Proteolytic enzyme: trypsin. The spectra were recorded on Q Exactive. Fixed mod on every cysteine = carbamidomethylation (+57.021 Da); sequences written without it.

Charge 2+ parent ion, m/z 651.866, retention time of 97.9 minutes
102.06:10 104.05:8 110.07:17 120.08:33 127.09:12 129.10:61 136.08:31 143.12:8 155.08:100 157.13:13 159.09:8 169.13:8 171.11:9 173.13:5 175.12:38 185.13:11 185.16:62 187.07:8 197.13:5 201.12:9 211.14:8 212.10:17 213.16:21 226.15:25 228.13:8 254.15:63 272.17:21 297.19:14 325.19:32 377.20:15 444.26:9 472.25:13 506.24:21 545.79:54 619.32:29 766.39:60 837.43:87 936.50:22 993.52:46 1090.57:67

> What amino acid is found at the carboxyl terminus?
Arginine, written R.

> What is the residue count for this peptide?
Peptide length = 12 residues.

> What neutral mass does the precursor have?
1301.717 Da, obtained as 2 × (m/z − 1.00728).

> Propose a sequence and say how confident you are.
VLPGVAFLEMAR - 99%

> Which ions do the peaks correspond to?
155.08 is int. PG; 837.43 is y7+; 1090.57 is y10+; 254.15 is int. PGV; 185.16 is a2+; 766.39 is y6+; 545.79 is y10++; 993.52 is y9+; 175.12 is y1+; 120.08 is Imm-F; 325.19 is int. PGVA; 619.32 is y5+; 936.50 is y8+; 506.24 is y4+; 213.16 is b2+; 377.20 is y3+; 472.25 is int. PGVAF; 127.09 is int. PG-CO; 102.06 is Imm-E; 171.11 is int. VA; 143.12 is int. VA-CO; 104.05 is Imm-M; 211.14 is int. LP; 228.13 is int. GVA

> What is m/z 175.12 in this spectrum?
You are looking at y1+ at m/z 175.12, which corresponds to the last residue (R), charge 1+.

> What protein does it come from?
Mixed type I polyketide synthase-peptide synthetase (MXAN_3933, Q1D5G0), residues 3651 to 3662.